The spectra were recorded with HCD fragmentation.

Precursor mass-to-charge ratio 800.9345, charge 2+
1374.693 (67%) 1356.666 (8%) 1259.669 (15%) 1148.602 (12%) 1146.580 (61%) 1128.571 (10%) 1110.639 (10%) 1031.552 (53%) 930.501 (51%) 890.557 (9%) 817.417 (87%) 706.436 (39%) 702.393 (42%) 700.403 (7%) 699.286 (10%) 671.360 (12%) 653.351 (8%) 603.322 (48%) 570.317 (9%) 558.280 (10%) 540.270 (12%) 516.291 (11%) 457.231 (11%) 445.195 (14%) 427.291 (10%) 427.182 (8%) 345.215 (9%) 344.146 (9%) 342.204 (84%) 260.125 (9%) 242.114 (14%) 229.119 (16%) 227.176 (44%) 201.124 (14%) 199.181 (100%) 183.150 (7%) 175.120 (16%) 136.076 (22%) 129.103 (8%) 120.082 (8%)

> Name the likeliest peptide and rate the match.
LIDLDTIDVSNLNR
Posterior probability: 0.99
Other possibilities: none in contention

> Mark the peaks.
199.181  a2
817.417  y7
342.204  b3
1374.693  y12
1146.580  y10
1031.552  y9
930.501  y8
603.322  y5
227.176  b2
702.393  y6
229.119  internal ID
175.120  y1
1259.669  y11
201.124  internal ID-CO
445.195  internal DLDT
671.360  b6
457.231  internal IDLD
516.291  y4
1128.571  y10-H2O
344.146  internal DLD
570.317  b5
653.351  b6-H2O

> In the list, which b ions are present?
b2, b3, b5 and b6.

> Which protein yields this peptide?
SUMO-activating enzyme subunit 2 (UBA2, Q9UBT2), residues 46 to 59.